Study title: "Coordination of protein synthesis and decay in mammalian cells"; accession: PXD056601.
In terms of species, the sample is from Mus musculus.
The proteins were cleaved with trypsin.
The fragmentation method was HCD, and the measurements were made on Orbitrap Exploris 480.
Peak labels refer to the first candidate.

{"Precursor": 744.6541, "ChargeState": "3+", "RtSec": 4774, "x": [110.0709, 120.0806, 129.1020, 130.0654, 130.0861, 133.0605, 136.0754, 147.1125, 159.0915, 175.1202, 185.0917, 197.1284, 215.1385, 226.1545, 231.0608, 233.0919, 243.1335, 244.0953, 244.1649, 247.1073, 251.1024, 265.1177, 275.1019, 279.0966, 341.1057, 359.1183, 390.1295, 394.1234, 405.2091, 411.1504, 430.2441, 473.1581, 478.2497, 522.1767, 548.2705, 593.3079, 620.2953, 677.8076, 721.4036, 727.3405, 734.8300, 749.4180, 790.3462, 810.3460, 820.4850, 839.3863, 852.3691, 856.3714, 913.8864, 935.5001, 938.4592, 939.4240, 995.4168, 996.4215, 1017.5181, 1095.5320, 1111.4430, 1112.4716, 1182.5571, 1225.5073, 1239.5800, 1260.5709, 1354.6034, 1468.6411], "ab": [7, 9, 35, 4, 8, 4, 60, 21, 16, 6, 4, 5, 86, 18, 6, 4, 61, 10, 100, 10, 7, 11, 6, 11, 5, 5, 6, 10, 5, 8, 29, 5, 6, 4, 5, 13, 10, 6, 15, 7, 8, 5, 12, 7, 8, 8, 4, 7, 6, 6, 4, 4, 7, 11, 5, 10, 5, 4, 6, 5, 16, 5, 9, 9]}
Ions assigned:
y1 +K	147.1125
y2 +P	244.1649
y3 +W	430.2441
y4 +Y	593.3079
y5 +K	721.4036
y7 +DV	935.5001
y8 +C[Carbamidomethyl]	1095.5320
y8(2+)	548.2705
y9 +S	1182.5571
y10 +G	1239.5800
y10(2+)	620.2953
y11 +D	1354.6034
y11(2+)	677.8076
y12 +N	1468.6411
y12(2+)	734.8300
y14(2+) +DQ	856.3714
y15(2+) +D	913.8864
y16(2+) +Y	995.4168
b2 +IE	243.1335
y1-H2O	129.1020
y1-NH3	130.0861
y2-H2O	226.1545
y13-NH3(2+)	790.3462
a2	215.1385
DD internal	231.0608
YD-CO internal	251.1024
YD internal	279.0966
DDQ internal	359.1183
YDD internal	394.1234
immonium Y	136.0754
immonium W	159.0915
Peptide: IEYDDQNDGSC[Carbamidomethyl]DVKYWPK
Est. probability: 99%
PTMs: carbamidomethylation on C11
Formula: C97H138N24O35S
Precursor error: -3.2 ppm
Share of listed intensity explained: 76%
Backbone bonds with an ion: 14 of 17
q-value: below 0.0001